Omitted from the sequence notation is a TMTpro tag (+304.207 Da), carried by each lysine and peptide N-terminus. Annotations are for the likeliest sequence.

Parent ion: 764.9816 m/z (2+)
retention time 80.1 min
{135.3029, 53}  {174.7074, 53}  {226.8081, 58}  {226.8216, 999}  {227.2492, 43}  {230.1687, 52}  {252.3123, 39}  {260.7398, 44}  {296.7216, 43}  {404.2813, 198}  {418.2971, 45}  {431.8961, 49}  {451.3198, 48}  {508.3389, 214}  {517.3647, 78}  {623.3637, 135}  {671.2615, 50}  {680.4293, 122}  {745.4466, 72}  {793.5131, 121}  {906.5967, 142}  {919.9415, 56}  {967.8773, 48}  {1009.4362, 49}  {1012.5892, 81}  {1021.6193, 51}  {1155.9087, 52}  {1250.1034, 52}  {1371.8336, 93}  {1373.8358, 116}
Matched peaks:
451.3198	y1 +K
508.3389	y2 +G
623.3637	y3 +N(deam)
1012.5892	y6 +YIL
404.2813	b1 +V
517.3647	b2 +I
680.4293	b3 +Y
793.5131	b4 +I
906.5967	b5 +L
1021.6193	b6 +N(deam)
Best hit: VIYILN(deam)GK (99%)
Modifications: deamidation on N6
Molecular formula: C60[13C]14H123N11[15N]4O18
Calculated mass: 1527.9522 Da
Error: -2.3 ppm
Source protein: Uncharacterized protein (Bd0565, Q6MQB2)
Residues: 144-151
Protein's organism: Bdellovibrio bacteriovorus
Observed mass: 1527.949 Da
Order not shown by the fragments: none

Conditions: Proteins were digested with trypsin. Which instrument? Orbitrap Fusion Lumos.